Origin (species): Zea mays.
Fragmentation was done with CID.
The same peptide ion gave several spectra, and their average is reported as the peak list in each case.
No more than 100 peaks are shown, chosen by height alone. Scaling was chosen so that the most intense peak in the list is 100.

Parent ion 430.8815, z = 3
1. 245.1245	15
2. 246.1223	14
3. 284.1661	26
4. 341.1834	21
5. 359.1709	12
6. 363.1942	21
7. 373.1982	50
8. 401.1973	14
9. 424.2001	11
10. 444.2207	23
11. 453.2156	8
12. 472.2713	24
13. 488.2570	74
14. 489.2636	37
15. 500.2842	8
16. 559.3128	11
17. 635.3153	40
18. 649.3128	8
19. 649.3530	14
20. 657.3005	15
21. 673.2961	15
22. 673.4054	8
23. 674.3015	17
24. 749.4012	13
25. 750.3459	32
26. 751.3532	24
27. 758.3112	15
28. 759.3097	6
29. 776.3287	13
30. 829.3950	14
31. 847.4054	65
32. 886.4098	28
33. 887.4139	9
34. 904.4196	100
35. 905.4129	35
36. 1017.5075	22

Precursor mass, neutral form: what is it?
1289.623 Da; that is (m/z − 1.00728) times 3.

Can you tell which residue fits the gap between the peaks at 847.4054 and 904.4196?
The difference is 57.0142, which corresponds to glycine (G), residue mass 57.0215.

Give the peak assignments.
{"246.1223": "a2", "284.1661": "y2", "341.1834": "y3", "424.2001": "y7²⁺", "444.2207": "b4", "488.2570": "y4", "489.2636": "y4 isotope", "635.3153": "y5", "750.3459": "y6", "751.3532": "y6 isotope", "829.3950": "y7-H2O", "847.4054": "y7", "886.4098": "y8-H2O", "887.4139": "y8-H2O isotope", "904.4196": "y8", "905.4129": "y8 isotope", "1017.5075": "y9"}

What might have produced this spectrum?
1) IC(+57.02)LGPDFFGHK - confident

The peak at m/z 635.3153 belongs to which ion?
For m/z 635.3153, the assignment is y5: the last 5 residues (FFGHK), charge 1+.